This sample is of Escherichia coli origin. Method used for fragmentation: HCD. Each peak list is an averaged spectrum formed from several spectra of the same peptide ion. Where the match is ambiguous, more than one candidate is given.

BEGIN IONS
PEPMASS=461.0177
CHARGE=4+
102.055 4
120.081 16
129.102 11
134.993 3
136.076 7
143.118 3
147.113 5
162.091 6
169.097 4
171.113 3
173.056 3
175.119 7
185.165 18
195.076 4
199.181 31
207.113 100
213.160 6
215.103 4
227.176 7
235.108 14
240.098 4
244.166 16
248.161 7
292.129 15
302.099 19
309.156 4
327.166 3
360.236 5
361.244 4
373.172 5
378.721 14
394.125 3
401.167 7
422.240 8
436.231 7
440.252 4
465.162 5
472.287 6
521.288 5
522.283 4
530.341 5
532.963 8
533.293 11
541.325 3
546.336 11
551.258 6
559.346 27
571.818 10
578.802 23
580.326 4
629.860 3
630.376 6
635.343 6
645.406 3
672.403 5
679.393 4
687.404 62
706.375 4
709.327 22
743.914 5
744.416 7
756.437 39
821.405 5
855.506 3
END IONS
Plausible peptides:
1. ILQEVVKEQEVSVGKR [99%]
Calculated mass: 1840.0418 Da
Matched intensity: 23%
Cleavages seen: 9 of 15
Stretches of unproven order: K7-E10, S12-V13, G14-K15
Assignments: 756.437 is y7-H2O; 199.181 is a2; 378.721 is y7-H2O++; 546.336 is y5; 571.818 is y10-NH3++; 227.176 is b2; 175.119 is y1; 744.416 is y13++ isotope; 360.236 is y3; 743.914 is y13++; 102.055 is imm E; 679.393 is y12++; 580.326 is y10++; 629.860 is y11++; 645.406 is y6